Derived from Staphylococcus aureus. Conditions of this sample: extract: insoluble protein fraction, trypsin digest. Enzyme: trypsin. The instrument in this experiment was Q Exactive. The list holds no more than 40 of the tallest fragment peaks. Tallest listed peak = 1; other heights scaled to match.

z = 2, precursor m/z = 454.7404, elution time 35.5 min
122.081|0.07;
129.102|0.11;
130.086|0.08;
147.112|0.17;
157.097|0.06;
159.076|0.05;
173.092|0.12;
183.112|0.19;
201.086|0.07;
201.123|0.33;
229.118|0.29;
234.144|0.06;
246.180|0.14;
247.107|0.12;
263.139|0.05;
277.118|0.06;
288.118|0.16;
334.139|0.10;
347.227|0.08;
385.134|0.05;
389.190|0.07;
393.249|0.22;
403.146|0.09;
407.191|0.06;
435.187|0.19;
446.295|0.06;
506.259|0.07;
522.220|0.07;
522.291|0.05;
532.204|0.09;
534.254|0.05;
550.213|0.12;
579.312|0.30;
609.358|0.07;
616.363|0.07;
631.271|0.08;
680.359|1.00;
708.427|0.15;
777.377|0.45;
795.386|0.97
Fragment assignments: 680.359: y6, 795.386: y7, 777.377: y7-H2O, 201.123: a2, 579.312: y5, 229.118: b2, 393.249: y3, 435.187: int. TGEF, 147.112: y1, 288.118: int. TGE, 246.180: y2, 129.102: y1-H2O, 334.139: int. GEF, 403.146: int. DTGE, 130.086: y1-NH3, 389.190: y7-H2O²⁺, 277.118: int. EF, 159.076: int. TG, 522.291: y4
Top hit: LDTGEFVK (99%)
Formula: C41H65N9O14
Monoisotopic mass: 907.4651 Da
Protein match: 4,4'-diaponeurosporene oxygenase (crtP, Q99R73)
Protein positions: 263-270
Looks chimeric with: AEVYVLSK [z=2] - 201.086: b2, 234.144: y2, 347.227: y3, 446.295: y4, 609.358: y5, 708.427: y6